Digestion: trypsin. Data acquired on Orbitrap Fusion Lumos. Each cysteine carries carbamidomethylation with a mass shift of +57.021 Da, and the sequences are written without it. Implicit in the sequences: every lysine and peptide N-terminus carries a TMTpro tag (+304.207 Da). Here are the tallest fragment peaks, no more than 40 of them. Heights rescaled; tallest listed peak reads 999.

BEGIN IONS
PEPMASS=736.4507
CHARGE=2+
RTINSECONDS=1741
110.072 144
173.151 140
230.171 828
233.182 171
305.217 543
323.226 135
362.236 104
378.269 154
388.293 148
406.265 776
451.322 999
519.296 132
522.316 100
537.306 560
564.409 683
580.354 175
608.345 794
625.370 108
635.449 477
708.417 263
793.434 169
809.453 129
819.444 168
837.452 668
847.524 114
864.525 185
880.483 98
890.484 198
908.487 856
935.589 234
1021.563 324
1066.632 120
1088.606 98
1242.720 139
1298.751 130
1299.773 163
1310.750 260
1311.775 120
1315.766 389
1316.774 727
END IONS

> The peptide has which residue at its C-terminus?
K = lysine.

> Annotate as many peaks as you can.
451.322: y1 | 564.409: y2 | 635.449: y3 | 935.589: y6 | 1066.632: y7 | 406.265: b1 | 537.306: b2 | 608.345: b3 | 837.452: b5 | 908.487: b6 | 847.524: y5-NH3 | 519.296: b2-H2O | 819.444: b5-H2O | 890.484: b6-H2O | 378.269: a1 | 580.354: a3 | 809.453: a5 | 305.217: tag ion

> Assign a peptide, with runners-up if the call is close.
TMAQTAIK
Est. probability: 90%

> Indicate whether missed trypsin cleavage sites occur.
No site was missed.

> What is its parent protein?
CUGBP Elav-like family member 1 (Celf1, P28659), residues 159 to 166.

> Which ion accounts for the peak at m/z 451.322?
The identity of the m/z 451.322 peak is y1: the last residue (K), charge 1+.